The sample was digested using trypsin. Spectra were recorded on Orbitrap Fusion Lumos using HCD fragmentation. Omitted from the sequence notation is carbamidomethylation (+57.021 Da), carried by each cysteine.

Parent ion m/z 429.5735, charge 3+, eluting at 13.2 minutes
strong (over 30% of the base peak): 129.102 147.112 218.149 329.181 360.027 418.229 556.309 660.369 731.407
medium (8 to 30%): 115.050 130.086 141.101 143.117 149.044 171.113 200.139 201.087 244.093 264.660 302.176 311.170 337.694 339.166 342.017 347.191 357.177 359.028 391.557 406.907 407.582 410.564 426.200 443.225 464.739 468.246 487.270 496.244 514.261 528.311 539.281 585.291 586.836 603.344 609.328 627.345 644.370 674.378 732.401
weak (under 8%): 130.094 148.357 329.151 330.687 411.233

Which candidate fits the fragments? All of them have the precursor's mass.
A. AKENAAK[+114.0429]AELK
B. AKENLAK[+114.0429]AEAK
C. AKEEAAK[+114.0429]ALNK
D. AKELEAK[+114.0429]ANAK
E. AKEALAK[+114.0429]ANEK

Answer: B (AKENLAK[+114.0429]AEAK). Matches (b and y ions) = 6 for A, 12 for B, 3 for C, 4 for D and 3 for E.

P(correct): 99%
Annotated peaks:
129.102: y1-18
130.086: y1-17
147.112: y1
200.139: b2
201.087: AE internal
218.149: y2
244.093: EN internal
311.170: b3-18
329.181: b3
330.687: y5^2
339.166: ENL-18 internal
347.191: y3
357.177: ENL internal
418.229: y4
426.200: b4-17
443.225: b4
514.261: AK[+114.0429]AE internal
528.311: a5
539.281: b5-17
556.309: b5
609.328: b6-18
627.345: b6
660.369: y5
731.407: y6